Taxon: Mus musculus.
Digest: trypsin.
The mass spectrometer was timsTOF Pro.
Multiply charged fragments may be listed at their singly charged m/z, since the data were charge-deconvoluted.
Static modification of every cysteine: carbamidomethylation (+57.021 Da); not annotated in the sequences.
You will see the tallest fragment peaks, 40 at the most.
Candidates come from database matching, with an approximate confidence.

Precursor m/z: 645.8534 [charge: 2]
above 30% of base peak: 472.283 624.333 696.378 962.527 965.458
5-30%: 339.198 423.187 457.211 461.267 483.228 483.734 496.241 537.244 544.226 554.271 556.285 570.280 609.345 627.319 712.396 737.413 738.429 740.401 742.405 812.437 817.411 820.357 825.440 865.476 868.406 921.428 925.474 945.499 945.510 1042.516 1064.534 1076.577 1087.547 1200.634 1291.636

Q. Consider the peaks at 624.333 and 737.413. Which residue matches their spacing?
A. The step is 113.080; leucine or isoleucine (L/I) has residue mass 113.084 and matches it.

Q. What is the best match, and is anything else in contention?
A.
1. TINPQIYSQVK | 0.99

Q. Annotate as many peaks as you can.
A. 461.27 is y4, 624.33 is y5 +Y, 737.41 is y6 +I, 865.48 is y7 +Q, 962.53 is y8 +P, 1076.58 is y9 +N, 945.50 is y8-NH3, 812.44 is b7-H2O

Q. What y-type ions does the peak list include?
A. y4, y5, y6, y7, y8 and y9.

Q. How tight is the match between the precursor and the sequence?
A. Computed m/z 645.8563, giving -4.4 ppm error.